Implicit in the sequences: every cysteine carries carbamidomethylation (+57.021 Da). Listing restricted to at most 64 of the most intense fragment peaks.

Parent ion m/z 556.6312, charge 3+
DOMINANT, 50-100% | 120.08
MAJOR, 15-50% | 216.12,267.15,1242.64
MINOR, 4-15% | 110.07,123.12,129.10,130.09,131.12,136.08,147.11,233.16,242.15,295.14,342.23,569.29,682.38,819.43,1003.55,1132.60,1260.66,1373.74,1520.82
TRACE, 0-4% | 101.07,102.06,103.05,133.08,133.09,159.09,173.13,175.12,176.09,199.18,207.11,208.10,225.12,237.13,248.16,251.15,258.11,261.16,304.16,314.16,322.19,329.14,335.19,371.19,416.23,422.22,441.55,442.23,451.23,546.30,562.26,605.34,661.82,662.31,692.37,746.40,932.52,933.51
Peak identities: 120.08 -> immonium F, 267.15 -> a2, 1242.64 -> y11-18, 1373.74 -> y12, 819.43 -> y7, 1132.60 -> y10, 295.14 -> b2, 682.38 -> y6, 147.11 -> y1, 1260.66 -> y11, 242.15 -> int(LQ), 1003.55 -> y9, 129.10 -> y1-18, 569.29 -> y5, 110.07 -> immonium H, 233.16 -> int(FL-28), 130.09 -> y1-17, 1520.82 -> y13, 422.22 -> y4, 101.07 -> immonium Q, 932.52 -> y8, 248.16 -> y2, 258.11 -> int(QE), 371.19 -> int(LQE), 261.16 -> int(FL), 251.15 -> int(LH), 329.14 -> int(QEA), 102.06 -> immonium E, 335.19 -> y3, 442.23 -> int(LQEA), 451.23 -> int(EALH), 322.19 -> int(ALH)
First choice: FFLQEALHLFSSTK [high, 99%]
Theoretical neutral mass: 1666.8719 Da | Error: -0.1 ppm | Matched intensity: 79% | Bond coverage: 13 of 13 | From protein: Atlastin-3 isoform X1 (atl3, A0AC58H670) | Order taken from the database: none

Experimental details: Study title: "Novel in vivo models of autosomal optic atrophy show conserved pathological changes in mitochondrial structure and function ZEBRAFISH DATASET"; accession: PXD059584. The sample was taken from Danio rerio. Recorded for this sample: material: larval heads. The proteins had been digested by trypsin. The instrument was Q Exactive. Note that fragments of known charge are reported as if singly charged.